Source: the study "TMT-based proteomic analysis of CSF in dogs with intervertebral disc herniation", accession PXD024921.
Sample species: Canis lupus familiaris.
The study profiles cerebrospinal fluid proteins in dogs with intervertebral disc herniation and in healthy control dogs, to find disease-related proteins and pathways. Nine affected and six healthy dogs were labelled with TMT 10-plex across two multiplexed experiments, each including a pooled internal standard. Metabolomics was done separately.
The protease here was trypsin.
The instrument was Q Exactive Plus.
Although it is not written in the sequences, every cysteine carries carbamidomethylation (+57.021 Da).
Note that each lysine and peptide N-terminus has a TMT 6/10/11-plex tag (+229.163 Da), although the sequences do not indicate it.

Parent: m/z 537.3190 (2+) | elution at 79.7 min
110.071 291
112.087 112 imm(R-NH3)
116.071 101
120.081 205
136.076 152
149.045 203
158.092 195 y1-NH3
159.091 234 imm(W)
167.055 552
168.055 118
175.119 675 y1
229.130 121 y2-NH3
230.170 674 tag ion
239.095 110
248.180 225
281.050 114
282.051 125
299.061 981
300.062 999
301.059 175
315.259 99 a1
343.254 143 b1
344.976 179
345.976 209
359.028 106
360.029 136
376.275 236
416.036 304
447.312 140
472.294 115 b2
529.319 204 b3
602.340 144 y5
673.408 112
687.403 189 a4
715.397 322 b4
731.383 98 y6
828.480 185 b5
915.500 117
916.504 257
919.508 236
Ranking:
1. LEGWLAR, probability 99%
Elemental formula: C47[13C]4H81N12[15N]O12 | Calculated monoisotopic mass: 1072.6232 Da | Share of listed intensity explained: 35% | Cleavages seen: 6 of 6 | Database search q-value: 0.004 | Precursor neutral mass: 1072.623 Da | Order taken from the database: none